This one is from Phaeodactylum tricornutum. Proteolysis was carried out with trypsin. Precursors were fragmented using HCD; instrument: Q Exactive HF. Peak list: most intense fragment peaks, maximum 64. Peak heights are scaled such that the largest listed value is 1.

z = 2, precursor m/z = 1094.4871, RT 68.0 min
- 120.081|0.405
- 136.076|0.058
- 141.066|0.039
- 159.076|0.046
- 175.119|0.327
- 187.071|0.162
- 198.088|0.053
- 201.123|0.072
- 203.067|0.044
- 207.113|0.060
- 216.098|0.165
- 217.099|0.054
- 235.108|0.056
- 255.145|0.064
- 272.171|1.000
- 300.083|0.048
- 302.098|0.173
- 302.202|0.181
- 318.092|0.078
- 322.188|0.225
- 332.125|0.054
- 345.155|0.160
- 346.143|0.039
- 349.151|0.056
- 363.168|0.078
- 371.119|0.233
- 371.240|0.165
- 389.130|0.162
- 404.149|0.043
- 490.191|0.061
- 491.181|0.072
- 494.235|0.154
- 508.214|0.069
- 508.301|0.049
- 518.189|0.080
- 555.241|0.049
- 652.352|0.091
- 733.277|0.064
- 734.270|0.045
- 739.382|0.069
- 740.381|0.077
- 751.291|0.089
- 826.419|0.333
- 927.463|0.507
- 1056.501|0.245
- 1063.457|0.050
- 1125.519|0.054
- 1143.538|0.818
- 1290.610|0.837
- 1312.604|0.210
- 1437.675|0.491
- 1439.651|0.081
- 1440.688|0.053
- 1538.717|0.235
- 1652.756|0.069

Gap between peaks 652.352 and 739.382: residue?
The step is 87.030; serine (S) has residue mass 87.032 and matches it.

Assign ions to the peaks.
- y_2, 272.17
- y_12, 1290.61
- y_11, 1143.54
- y_9, 927.46
- y_13, 1437.68
- Imm-F, 120.08
- y_8, 826.42
- y_1, 175.12
- y_10, 1056.50
- y_14, 1538.72
- b_4-H2O, 371.12
- b_3, 302.10
- y_3, 371.24
- int NT, 216.10
- b_2, 187.07
- b_4, 389.13
- int FNT-H2O, 345.16
- y_6, 652.35
- b_7, 751.29
- b_5-H2O, 518.19
- int DDS, 318.09
- int FNT, 363.17
- y_15, 1652.76
- y_7, 739.38
- b_7-H2O, 733.28
- y_2-NH3, 255.15
- int SF-CO, 207.11
- int SF, 235.11
- int SFN, 349.15
- y_11-H2O, 1125.52
- int SF-H2O, 217.10
- int NT-H2O, 198.09
- y_4, 508.30
- int DDS-H2O, 300.08
- a_2, 159.08
- int DS, 203.07

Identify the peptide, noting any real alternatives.
1. ADDSFNTFFSETSSGSHVPR [very high, 99%]

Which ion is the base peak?
Identity of m/z 272.171: y_2 - the last 2 residues (PR), charge 1+.

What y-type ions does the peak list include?
y1, y2, y3, y4, y6, y7, y8, y9, y10, y11, y12, y13, y14 and y15.